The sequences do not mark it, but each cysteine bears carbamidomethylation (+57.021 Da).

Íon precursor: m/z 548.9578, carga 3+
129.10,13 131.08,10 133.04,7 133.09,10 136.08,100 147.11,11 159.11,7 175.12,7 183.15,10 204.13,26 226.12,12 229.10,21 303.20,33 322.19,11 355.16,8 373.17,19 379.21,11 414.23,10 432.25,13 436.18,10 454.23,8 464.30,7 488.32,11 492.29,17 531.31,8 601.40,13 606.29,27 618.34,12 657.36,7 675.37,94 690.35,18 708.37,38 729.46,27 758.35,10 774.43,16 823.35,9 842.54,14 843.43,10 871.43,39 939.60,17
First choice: IAHGISEYVGSVEVGK
Confidence: near certain, 99%
Calculated mass: 1643.8519 Da
Mass error: -0.2 ppm
Backbone bonds with an ion: 12 of 15
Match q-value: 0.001
Organism: Helicobacter pylori
Order not shown by the fragments: I1-H3, S6-E7
Peaks accounted for: {"y1-H2O": 129.10, "Y immonium": 136.08, "y1": 147.11, "y2": 204.13, "y3": 303.20, "b3": 322.19, "internal GSVE": 373.17, "b4": 379.21, "y4-H2O": 414.23, "y4": 432.25, "a5": 464.30, "b5": 492.29, "y5": 531.31, "y6": 618.34, "y7-H2O": 657.36, "y7": 675.37, "b7-H2O": 690.35, "b7": 708.37, "y8": 774.43, "a8": 843.43, "b8": 871.43}

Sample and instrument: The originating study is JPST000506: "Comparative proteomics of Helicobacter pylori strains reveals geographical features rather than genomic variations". The sample: organism: Helicobacter pylori. Digested with trypsin.